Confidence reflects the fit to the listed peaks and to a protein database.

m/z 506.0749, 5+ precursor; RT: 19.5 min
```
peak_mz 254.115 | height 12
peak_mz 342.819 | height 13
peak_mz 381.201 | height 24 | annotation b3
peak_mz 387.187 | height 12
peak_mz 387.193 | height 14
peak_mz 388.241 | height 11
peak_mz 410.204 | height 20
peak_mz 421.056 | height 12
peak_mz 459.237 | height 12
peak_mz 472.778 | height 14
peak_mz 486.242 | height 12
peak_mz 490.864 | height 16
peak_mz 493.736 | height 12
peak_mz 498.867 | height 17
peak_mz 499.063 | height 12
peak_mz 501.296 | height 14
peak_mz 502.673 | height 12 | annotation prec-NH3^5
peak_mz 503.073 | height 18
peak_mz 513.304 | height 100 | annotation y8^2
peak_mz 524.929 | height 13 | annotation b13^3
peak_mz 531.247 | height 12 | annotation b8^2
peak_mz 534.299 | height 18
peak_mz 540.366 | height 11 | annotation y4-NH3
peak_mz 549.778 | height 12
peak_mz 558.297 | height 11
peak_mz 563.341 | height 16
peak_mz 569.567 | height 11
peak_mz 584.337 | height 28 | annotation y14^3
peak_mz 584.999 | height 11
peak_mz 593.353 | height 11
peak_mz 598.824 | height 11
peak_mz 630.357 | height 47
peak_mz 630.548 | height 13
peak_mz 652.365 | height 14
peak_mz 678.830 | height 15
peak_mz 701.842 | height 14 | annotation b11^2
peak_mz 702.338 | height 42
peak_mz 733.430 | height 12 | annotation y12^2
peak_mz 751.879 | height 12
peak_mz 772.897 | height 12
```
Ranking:
  SRHEEHERPPFVAYPHLRIR, 90%
Mods: none | Formula: C113H172N38O29 | Calculated mass: 2525.3152 Da | Error: +9.0 ppm | Matched intensity: 32% | Bond coverage: 6 of 19 | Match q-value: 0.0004 | Protein: Cytochrome c oxidase subunit 6A1, mitochondrial (Cox6a1, P43024) | Protein positions: 63-82 | Precursor neutral mass: 2525.338 Da

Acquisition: This sample is of Mus musculus origin. Conditions of this sample: material: liver; extract: endogenous peptide extract. Protease digestion: not performed. Tandem mass spectra were obtained on timsTOF HT.